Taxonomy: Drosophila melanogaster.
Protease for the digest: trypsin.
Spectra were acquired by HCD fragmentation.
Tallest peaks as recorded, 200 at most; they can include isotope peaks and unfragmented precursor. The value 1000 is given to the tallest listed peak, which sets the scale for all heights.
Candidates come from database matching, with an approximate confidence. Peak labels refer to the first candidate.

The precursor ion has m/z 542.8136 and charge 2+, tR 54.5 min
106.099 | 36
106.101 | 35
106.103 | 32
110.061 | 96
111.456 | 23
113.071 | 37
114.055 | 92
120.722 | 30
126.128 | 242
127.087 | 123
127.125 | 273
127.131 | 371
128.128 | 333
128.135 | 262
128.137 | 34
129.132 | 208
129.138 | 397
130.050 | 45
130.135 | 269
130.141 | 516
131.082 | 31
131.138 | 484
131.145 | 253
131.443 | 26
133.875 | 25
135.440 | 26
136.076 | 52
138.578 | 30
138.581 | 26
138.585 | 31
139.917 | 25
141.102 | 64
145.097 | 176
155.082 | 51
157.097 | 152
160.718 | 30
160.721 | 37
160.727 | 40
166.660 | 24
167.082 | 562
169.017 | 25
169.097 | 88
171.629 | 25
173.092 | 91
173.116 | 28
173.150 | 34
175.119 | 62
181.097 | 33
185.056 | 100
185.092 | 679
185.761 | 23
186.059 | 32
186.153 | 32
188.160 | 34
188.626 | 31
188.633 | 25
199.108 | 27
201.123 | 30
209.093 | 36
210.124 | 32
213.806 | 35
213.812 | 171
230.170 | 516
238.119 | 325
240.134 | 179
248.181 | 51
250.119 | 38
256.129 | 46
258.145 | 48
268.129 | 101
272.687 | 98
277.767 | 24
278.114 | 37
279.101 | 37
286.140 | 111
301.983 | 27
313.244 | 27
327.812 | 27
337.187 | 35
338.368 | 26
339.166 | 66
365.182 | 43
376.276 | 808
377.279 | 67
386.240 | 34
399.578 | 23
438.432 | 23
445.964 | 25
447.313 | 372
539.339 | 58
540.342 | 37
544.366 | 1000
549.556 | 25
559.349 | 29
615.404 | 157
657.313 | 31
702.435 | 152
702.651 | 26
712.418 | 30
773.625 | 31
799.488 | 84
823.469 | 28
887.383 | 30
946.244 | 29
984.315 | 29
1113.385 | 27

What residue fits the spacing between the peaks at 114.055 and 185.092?
The match is alanine (A): gap 71.037, residue mass 71.037.

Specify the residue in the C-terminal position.
Lysine, written K.

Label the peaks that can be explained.
ion	m/z
b1+	114.055
tag reporter	126.128
tag reporter	127.125
tag reporter	127.131
tag reporter	128.128
tag reporter	128.135
tag reporter	128.137
tag reporter	129.132
tag reporter	129.138
tag reporter	130.135
tag reporter	130.141
tag reporter	131.138
tag reporter	131.145
internal AP-CO	141.102
internal AT-CO	145.097
internal AT-H2O	155.082
a2+	157.097
b2-H2O+	167.082
internal AP	169.097
internal AT	173.092
internal TP-H2O	181.097
b2+	185.092
internal TP	199.108
tag ion	230.170
internal PSA-H2O	238.119
internal APA	240.134
internal PSA	256.129
a3+	258.145
b3-H2O+	268.129
b3+	286.140
b4-H2O+	365.182
y1+	376.276
y1+ iso1	377.279
y2+	447.313
y4+	615.404
y5+	702.435
y6+	799.488

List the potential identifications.
#1 [Acetyl]-AATPSAPAK[TMT6plex] (confidence 99%)

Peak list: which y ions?
y1, y2, y4, y5 and y6.

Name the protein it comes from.
Probable prefoldin subunit 5 (Pfdn5, Q9VCZ8), residues 2 to 10.

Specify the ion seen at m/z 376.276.
The peak at m/z 376.276 is the ion y1+, which here means the last residue (K), charge 1+.

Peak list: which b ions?
b1, b2 and b3.